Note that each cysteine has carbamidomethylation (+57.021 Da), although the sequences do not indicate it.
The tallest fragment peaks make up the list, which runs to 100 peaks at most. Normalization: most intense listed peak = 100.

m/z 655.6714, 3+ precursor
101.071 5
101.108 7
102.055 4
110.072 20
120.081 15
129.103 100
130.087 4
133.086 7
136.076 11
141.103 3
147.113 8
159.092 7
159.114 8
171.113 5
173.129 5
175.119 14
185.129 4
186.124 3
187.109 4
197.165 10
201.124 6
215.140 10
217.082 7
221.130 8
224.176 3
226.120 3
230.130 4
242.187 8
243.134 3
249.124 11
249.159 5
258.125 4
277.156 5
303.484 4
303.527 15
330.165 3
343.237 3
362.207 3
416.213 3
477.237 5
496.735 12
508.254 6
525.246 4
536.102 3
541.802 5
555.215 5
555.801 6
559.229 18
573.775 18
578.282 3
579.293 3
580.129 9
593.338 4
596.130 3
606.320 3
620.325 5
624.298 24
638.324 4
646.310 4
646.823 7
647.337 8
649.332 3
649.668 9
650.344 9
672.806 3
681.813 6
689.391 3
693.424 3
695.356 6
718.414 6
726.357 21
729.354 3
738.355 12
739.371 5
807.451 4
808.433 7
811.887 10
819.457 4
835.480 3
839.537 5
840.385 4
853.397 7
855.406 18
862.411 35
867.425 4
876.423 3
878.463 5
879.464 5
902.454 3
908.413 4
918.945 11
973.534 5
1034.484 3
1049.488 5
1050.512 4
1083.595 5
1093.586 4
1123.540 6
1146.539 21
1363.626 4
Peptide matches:
1) KITFLDTPGHEAFTTMR [0.99]
Calculated monoisotopic mass: 1963.9826 Da
Backbone bonds with an ion: 13 of 16
Order taken from the database: A12-F13, T14-M16
Peak labels:
862.41,y15 2+
624.30,y11 2+
1146.54,y10
726.36,y6
110.07,imm(H)
573.78,y10 2+
855.41,y7
120.08,imm(F)
175.12,y1
496.74,y8 2+
738.36,y13 2+
918.95,y16 2+
249.12,int(TF)
215.14,int(IT)
811.89,y14 2+
649.67,parent-H2O 3+
242.19,b2
221.13,int(TF-CO)
647.34,b12-NH3 2+
217.08,int(DT)
101.11,a1
853.40,y15-H2O 2+
681.81,y12 2+
718.41,b6
555.80,b10 2+
508.25,y4
973.53,b9
1049.49,y9
620.33,b11 2+
477.24,int(TFLD)
102.06,imm(E)
819.46,b7
525.25,y9 2+
729.35,y13-H2O 2+
362.21,int(ITF)
330.17,int(LDT)
343.24,b3
224.18,b2-H2O
672.81,y12-H2O 2+

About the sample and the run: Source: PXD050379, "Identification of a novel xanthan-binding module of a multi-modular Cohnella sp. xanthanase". Origin (species): Cohnella sp. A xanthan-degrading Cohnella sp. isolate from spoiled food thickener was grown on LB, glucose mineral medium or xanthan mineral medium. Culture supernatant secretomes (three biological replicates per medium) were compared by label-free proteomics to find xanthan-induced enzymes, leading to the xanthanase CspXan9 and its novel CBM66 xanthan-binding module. Sample details: strain: 56 VKM B-36720; genome: JAZDQE000000000; material: culture supernatant (secretome); extract: in-gel tryptic digest. The protein sample was treated with trypsin for digestion. Spectra were recorded on Q Exactive HF using HCD fragmentation.